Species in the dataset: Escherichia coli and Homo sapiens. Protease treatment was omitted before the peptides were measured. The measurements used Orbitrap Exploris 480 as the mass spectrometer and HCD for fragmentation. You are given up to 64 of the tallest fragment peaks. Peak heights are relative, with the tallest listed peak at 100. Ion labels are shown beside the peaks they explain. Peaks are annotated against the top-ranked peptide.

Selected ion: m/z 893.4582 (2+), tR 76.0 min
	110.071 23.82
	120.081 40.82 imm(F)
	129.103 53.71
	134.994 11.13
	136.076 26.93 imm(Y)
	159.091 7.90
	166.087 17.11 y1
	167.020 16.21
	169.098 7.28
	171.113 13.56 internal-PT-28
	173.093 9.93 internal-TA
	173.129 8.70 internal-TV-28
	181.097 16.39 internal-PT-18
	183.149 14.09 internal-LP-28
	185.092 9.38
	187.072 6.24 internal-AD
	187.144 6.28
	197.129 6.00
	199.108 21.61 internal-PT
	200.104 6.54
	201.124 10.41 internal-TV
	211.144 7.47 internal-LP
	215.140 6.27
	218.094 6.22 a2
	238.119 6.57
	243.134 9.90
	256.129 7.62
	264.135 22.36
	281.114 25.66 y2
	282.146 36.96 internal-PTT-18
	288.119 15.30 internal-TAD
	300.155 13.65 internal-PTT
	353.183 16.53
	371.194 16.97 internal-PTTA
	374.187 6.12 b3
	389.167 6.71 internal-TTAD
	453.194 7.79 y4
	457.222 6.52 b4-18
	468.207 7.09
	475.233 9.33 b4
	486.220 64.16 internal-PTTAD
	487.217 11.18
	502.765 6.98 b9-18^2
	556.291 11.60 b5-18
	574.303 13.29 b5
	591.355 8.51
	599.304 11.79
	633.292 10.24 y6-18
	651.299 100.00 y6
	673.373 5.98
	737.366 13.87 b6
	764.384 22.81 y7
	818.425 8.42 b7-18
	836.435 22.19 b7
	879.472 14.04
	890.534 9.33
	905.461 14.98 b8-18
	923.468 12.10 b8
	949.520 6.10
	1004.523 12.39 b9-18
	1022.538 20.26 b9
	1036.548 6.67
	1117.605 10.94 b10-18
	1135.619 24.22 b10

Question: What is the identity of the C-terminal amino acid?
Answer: Phenylalanine, symbol F.

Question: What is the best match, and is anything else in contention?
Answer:
1. NMKTVYVSVLPTTADF (99%)

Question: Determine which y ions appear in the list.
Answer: y1, y2, y4, y6 and y7.

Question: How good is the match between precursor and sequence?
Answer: Calculation gives m/z 893.4582, hence an error of 0.0 ppm.

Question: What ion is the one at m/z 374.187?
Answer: mz=374.187; ion=b3; description=the first 3 residues (NMK), charge 1+

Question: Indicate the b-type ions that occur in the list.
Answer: b3, b4, b5, b6, b7, b8, b9 and b10.